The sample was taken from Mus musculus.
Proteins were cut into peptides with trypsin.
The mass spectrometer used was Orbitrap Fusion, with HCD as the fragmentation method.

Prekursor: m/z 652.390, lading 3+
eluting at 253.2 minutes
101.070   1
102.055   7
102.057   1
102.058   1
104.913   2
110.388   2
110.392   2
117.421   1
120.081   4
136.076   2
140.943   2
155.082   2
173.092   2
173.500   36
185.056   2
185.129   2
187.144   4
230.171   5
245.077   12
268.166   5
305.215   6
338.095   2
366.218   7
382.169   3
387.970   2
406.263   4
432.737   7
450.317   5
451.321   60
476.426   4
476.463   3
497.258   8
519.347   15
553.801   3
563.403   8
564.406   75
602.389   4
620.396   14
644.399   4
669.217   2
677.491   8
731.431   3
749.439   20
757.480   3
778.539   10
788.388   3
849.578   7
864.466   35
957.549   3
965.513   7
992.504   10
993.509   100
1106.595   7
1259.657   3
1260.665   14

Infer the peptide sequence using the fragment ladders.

At charge 3+, a precursor m/z of 652.390 gives a neutral mass of 1954.148 Da.

In the y series, reading runs from the C-terminus and begins at water plus a proton (19.018):
y1 451.321: +432.303 = K(+304.21)
y2 564.406: +113.085 = L/I
y3 677.491: +113.085 = L/I
y4 778.539: +101.048 = T
y5 849.578: +71.039 = A
Interval from the last y ion to the full peptide (MH+): 1105.58 = an unresolved gap

The b series goes from the N-terminus, and its starting value is a proton (1.007):
b1 406.263: +405.256 = T with the terminal +304.21
b2 519.347: +113.084 = L/I
b3 620.396: +101.049 = T
b4 749.439: +129.043 = E
b5 864.466: +115.027 = D
b6 993.509: +129.043 = E
b7 1106.595: +113.086 = L/I

For the matched peptide, (tmtpro)-TLTEDEIATILK(tmtpro), the calculated mass is 1954.148 Da. Telling L from I takes more than these masses.

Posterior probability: 99%
Peak identities:
102.055: imm. E
155.082: internal AT-18
173.092: internal AT
185.129: internal IA
245.077: internal ED
305.215: tag ion
406.263: b1
451.321: y1
519.347: b2
564.406: y2
602.389: b3-18
620.396: b3
677.491: y3
731.431: b4-18
749.439: b4
778.539: y4
849.578: y5
864.466: b5
965.513: a6
993.509: b6
1106.595: b7
1260.665: b9-18